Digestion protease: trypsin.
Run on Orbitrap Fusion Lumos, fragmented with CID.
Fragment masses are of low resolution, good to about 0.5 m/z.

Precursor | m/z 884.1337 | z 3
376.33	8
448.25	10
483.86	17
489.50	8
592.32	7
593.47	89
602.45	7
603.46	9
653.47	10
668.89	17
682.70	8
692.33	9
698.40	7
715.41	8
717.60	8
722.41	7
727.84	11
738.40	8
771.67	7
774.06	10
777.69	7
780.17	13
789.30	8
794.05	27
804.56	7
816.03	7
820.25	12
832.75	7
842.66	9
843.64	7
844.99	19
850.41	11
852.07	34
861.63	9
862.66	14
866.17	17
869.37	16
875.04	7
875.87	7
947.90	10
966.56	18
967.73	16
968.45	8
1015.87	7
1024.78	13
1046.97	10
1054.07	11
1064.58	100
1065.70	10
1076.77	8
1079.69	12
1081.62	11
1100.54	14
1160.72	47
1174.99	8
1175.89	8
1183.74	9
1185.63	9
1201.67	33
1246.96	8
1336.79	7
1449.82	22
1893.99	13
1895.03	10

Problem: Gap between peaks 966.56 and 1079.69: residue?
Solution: The two peaks differ by 113.13; this matches leucine or isoleucine (L/I), residue mass 113.08.

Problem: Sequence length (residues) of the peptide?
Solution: Its length is 21 residues.

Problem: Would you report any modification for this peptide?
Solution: Yes, a TMT 6/10/11-plex tag on the N-terminus.

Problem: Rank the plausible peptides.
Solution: (+229.16)-TPPQLEALQELHPYMEGAQLR 0.99

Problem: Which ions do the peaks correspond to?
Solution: 483.86 = b7^2+, 592.32 = y10-H2O^2+, 653.47 = b4, 668.89 = b10^2+, 722.41 = y12^2+, 794.05 = b12^2+, 804.56 = y7, 842.66 = b13^2+, 966.56 = b7, 1054.07 = b16^2+, 1064.58 = y9, 1065.70 = y9 13C, 1079.69 = b8, 1160.72 = y20^2+, 1201.67 = y10, 1336.79 = b10, 1449.82 = b11